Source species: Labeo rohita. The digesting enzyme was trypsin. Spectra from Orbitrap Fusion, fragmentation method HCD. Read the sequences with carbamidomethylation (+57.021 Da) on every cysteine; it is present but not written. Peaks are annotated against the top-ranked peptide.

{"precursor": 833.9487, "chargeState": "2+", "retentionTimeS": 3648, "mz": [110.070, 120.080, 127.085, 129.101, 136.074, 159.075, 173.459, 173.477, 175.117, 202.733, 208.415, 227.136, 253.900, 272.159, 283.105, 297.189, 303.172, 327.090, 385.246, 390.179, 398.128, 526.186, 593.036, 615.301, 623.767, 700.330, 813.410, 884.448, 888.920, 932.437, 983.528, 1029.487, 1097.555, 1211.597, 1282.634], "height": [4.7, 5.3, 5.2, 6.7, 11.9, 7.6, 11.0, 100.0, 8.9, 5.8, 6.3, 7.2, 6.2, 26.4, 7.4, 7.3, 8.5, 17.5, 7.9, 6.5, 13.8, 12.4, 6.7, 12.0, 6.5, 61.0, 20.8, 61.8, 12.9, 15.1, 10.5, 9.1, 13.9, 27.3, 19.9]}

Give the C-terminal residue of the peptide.
Arginine, i.e. R.

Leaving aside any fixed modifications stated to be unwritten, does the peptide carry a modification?
Modifications to report: none.

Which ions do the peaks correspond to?
175.12 y1 +R
303.17 y2 +Q
700.33 y6
813.41 y7 +L
884.45 y8 +A
983.53 y9 +V
1097.56 y10 +N
1211.60 y11 +N
1282.63 y12 +A
159.08 b2 +SA
272.16 b3 +L
385.25 b4 +L

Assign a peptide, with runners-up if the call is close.
1) SALLANNVALPNGEQR: near certain, 99%

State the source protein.
Lamina-associated polypeptide 2-like isoform X3 (ROHU_026594, A0A498MLA5), residues 18 to 33.